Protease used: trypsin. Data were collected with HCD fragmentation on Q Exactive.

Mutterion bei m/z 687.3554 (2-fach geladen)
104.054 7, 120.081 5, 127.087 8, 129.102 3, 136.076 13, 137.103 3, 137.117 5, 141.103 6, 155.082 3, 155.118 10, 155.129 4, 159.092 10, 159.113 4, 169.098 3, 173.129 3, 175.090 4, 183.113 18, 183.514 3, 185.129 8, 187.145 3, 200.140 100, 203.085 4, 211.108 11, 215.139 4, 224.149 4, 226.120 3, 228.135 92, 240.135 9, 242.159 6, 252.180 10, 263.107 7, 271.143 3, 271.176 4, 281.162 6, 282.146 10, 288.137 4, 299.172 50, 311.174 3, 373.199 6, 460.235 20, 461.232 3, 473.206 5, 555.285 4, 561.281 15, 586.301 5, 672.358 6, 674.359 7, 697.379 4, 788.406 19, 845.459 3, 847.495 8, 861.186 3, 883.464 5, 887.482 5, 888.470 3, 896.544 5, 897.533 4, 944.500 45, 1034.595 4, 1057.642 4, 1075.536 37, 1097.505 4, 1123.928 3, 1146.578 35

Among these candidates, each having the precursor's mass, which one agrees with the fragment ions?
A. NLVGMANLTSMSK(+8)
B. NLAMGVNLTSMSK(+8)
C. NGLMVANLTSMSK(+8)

(B)
The b and y ion matches total 10 for A, 14 for B and 8 for C.

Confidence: 99%
Annotation:
Imm-M: 104.054
y1-H2O+: 137.117
y1+: 155.129
internal-AM-CO: 175.090
internal-LA: 185.129
internal-LT-CO: 187.145
a2+: 200.140
internal-AM: 203.085
b2-NH3+: 211.108
internal-LT: 215.139
y2-H2O+: 224.149
b2+: 228.135
y2+: 242.159
internal-GVN: 271.143
a3+: 271.176
b3-H2O+: 281.162
b3-NH3+: 282.146
internal-MGV: 288.137
b3+: 299.172
y3+: 373.199
y4+: 460.235
y5+: 561.281
b6+: 586.301
y6+: 674.359
y7+: 788.406
y8+: 887.482
y9+: 944.500
y10+: 1075.536
y11+: 1146.578